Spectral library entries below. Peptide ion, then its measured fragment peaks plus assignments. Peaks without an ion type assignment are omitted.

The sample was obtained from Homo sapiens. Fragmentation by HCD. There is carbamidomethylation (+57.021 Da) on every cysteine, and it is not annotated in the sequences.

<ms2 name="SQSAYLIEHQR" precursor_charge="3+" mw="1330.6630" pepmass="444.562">
<mz_array>110.071 131.081 136.076 159.076 175.119 188.103 198.087 199.071 207.113 216.098 220.622 235.108 239.114 249.100 249.159 267.111 276.138 277.154 286.149 303.177 304.128 322.139 341.685 348.193 398.227 423.208 435.224 440.236 479.758 515.276 551.271 552.258 558.793 569.279 614.310 665.335 682.362 778.426 795.446 958.510</mz_array>
<intensity_array>55 112 881 78 150 32 43 118 81 319 69 98 56 37 176 35 44 112 39 179 35 381 109 42 200 116 93 488 234 84 74 47 171 871 88 50 999 35 500 167</intensity_array>
<annotation>"Imm-H" "int. SA-CO" "Imm-Y" "int. SA" "y(1)+" "a(2)+" "b(2)-H2O+" "b(2)-NH3+" "int. AY-CO" "b(2)+" "y(3)++" "int. AY" "int. EH-CO" "int. EH-H2O" "int. YL-CO" "int. EH" "y(4)-H2O++" "int. YL" "y(2)-NH3+" "y(2)+" "int. SAY-H2O" "int. SAY" "y(5)++" "int. AYL" "y(6)++" "y(3)-NH3+" "int. SAYL" "y(3)+" "y(7)++" "y(8)++" "y(4)-H2O+" "y(4)-NH3+" "y(9)++" "y(4)+" "y(10)-NH3++" "y(5)-NH3+" "y(5)+" "y(6)-NH3+" "y(6)+" "y(7)+"</annotation>
</ms2>
Estimated probability: 99%

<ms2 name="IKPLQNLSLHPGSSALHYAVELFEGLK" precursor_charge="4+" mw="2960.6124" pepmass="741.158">
<mz_array>101.071 102.056 110.072 120.081 129.102 130.086 136.075 143.118 147.112 171.113 183.149 185.129 200.139 201.123 211.143 228.134 235.119 242.150 242.186 243.109 243.132 251.150 260.197 273.134 277.118 301.128 317.218 338.182 339.203 356.191 446.261 453.246 566.327 593.329 706.409 835.452 909.470 909.970 934.520 1005.564 1168.617 1305.660 1415.761</mz_array>
<intensity_array>54 14 525 174 999 66 120 40 89 36 146 15 16 16 69 17 16 37 38 40 15 20 15 17 16 34 86 20 63 21 55 48 36 53 45 42 67 89 60 102 65 22 17</intensity_array>
<annotation>"Imm-Q" "Imm-E" "Imm-H" "Imm-F" "y(1)-H2O+" "y(1)-NH3+" "Imm-Y" "int. AV-CO" "y(1)+" "int. AV" "int. PL-CO" "int. AL" "int. NL-CO" "int. LS" "int. PL" "int. NL" "int. HP" "int. LQ" "b(2)+" "int. QN" "int. EL" "int. LH" "y(2)+" "int. HY-CO" "int. FE" "int. HY" "y(3)+" "int. SLH" "b(6)-NH3++" "int. LQN" "y(4)+" "int. PLQN" "int. PLQNL" "y(5)+" "y(6)+" "y(7)+" "y(17)++" "y(17)++ isotope" "y(8)+" "y(9)+" "y(10)+" "y(11)+" "y(26)-H2O++"</annotation>
</ms2>
Estimated probability: 99%

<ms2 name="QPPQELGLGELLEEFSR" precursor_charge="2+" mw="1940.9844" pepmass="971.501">
<mz_array>101.071 120.081 175.119 198.124 208.108 209.093 226.119 258.108 262.152 306.145 323.172 355.162 409.220 434.204 468.246 525.267 538.263 562.263 563.246 667.305 676.331 733.352 780.389 846.438 849.940 850.434 858.944 893.473 907.471 962.495 1022.515 1061.524 1079.537 1192.625 1249.644 1362.729 1473.755 1491.771 1716.883</mz_array>
<intensity_array>22 25 60 136 514 119 335 29 78 43 74 463 121 167 143 84 132 34 394 141 81 136 135 28 31 44 160 126 149 999 63 22 460 138 610 263 26 108 307</intensity_array>
<annotation>"a(1)+" "Imm-F" "y(1)+" "a(2)+" "b(2)-H2O+" "b(2)-NH3+" "b(2)+" "int. QE" "y(2)+" "b(3)-NH3+" "b(3)+" "int. PQE" "y(3)+" "b(4)-NH3+" "int. PQEL" "int. PQELG" "y(4)+" "b(5)-H2O+" "b(5)-NH3+" "y(5)+" "b(6)-NH3+" "b(7)-NH3+" "y(6)+" "b(8)-NH3+" "y(15)-H2O++" "y(15)-NH3++" "y(15)++" "y(7)+" "y(16)++" "precursor-H2O++" "y(8)+" "y(9)-H2O+" "y(9)+" "y(10)+" "y(11)+" "y(12)+" "y(13)-H2O+" "y(13)+" "y(15)+"</annotation>
</ms2>
Estimated probability: 99%